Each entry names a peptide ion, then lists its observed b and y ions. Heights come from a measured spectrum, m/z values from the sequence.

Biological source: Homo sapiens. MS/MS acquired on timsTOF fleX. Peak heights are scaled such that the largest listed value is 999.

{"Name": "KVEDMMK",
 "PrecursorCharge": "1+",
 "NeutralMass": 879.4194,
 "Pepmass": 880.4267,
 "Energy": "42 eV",
 "ms2": [[409.194, 349, "y3"], [472.240, 999, "b4"], [603.281, 734, "b5"], [653.263, 277, "y5"], [734.321, 325, "b6"], [752.332, 999, "y6"]]}

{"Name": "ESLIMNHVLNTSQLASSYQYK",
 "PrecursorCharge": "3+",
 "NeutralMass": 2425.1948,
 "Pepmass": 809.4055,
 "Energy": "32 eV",
 "ms2": [[310.176, 502, "y2"], [443.250, 380, "b4"], [544.275, 282, "y9 2+"], [576.297, 539, "b10 2+"], [601.298, 355, "y4"], [626.821, 662, "b11 2+"], [638.314, 638, "y11 2+"], [670.337, 754, "b12 2+"], [688.330, 588, "y5"], [688.333, 288, "b6"], [734.367, 607, "b13 2+"], [775.362, 454, "y6"], [790.909, 257, "b14 2+"], [801.412, 300, "y14 2+"], [826.427, 325, "b15 2+"], [846.399, 999, "y7"], [869.942, 411, "y15 2+"], [924.461, 172, "b8"], [926.963, 588, "y16 2+"], [959.483, 405, "y8"], [992.483, 429, "y17 2+"], [1037.545, 398, "b9"], [1049.025, 496, "y18 2+"], [1059.020, 319, "b19 2+"], [1087.542, 411, "y9"], [1151.588, 202, "b10"], [1174.574, 61, "y10"], [1275.622, 227, "y11"], [1339.667, 374, "b12"]]}

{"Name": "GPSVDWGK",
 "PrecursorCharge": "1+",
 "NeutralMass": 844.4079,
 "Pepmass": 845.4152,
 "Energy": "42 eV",
 "ms2": [[390.214, 999, "y3"], [456.209, 207, "b5"], [505.241, 508, "y4"], [604.309, 715, "y5"], [642.288, 723, "b6"], [691.341, 577, "y6"], [699.310, 491, "b7"]]}

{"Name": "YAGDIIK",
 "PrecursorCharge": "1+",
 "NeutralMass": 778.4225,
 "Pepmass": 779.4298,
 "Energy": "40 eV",
 "ms2": [[373.281, 999, "y3"], [407.156, 576, "b4"], [488.308, 765, "y4"], [520.240, 342, "b5"], [545.329, 423, "y5"], [633.324, 207, "b6"]]}

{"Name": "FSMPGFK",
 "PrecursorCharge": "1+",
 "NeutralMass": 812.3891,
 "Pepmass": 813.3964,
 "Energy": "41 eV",
 "ms2": [[235.108, 105, "b2"], [294.181, 290, "y2"], [351.203, 175, "y3"], [366.148, 226, "b3"], [448.255, 999, "y4"], [520.222, 118, "b5"], [579.296, 221, "y5"], [666.328, 123, "y6"], [667.291, 272, "b6"]]}